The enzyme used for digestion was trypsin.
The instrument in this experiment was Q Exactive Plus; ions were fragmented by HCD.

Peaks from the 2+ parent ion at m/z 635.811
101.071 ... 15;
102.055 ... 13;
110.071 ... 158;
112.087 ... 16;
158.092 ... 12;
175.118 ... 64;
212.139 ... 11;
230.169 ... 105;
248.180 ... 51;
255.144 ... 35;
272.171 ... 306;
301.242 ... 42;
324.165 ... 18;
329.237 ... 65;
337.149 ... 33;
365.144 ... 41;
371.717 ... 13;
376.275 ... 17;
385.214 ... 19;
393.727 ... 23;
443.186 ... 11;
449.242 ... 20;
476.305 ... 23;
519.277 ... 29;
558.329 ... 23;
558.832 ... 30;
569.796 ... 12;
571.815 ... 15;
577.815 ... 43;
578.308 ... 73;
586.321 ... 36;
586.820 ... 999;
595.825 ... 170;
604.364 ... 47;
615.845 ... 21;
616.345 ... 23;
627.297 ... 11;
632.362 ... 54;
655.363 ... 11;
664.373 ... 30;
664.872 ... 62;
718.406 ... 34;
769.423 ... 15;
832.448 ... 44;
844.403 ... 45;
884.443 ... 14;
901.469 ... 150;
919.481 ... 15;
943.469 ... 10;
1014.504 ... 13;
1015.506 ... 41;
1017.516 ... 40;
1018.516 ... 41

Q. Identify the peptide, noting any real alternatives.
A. [TMT6plex]-VFQNNS[Phospho]PR
How sure: 99%

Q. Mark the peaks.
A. 586.82 is p-H3PO4 2+; 272.17 is y2; 901.47 is b6-H3PO4; 230.17 is intact tag; 329.24 is b1; 175.12 is y1; 604.36 is b3; 844.40 is y7-H3PO4; 832.45 is b5; 301.24 is a1; 255.14 is y2-NH3; 718.41 is b4; 476.31 is b2; 112.09 is immonium R-NH3; 101.07 is immonium Q; 158.09 is y1-NH3; 627.30 is p-NH3 2+